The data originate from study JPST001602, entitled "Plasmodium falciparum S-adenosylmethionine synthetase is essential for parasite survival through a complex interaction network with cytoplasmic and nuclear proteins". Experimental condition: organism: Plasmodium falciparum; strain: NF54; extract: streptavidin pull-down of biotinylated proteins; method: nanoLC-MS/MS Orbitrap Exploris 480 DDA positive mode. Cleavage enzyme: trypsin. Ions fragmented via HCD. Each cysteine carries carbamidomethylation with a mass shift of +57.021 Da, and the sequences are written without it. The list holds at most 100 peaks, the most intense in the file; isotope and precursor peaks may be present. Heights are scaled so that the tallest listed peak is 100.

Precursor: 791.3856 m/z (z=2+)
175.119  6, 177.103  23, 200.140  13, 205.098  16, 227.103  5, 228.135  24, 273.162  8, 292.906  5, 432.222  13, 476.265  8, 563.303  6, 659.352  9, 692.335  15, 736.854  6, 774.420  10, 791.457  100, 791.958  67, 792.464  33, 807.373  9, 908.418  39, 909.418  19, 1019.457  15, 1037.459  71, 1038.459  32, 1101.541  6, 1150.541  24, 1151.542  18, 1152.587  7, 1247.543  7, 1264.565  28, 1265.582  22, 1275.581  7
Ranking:
#1 GFINIETDESGLMR - 99%
Molecular formula: C67H108N18O24S
Theoretical neutral mass: 1580.7505 Da
Precursor error: +3.9 ppm
Matched intensity: 57%
Bond coverage: 10 of 13
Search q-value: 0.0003
Order not shown by the fragments: G1-F2, G11-M13
Peak annotations:
175.119,y1
476.265,y4
563.303,y5
692.335,y6
807.373,y7
908.418,y8
1037.459,y9
1150.541,y10
1264.565,y11
205.098,b2
432.222,b4
1019.457,b9
1247.543,y11-NH3
177.103,a2
200.140,internal-IN-CO
228.135,internal-IN
909.418,y8+i
1038.459,y9+i
1151.542,y10+i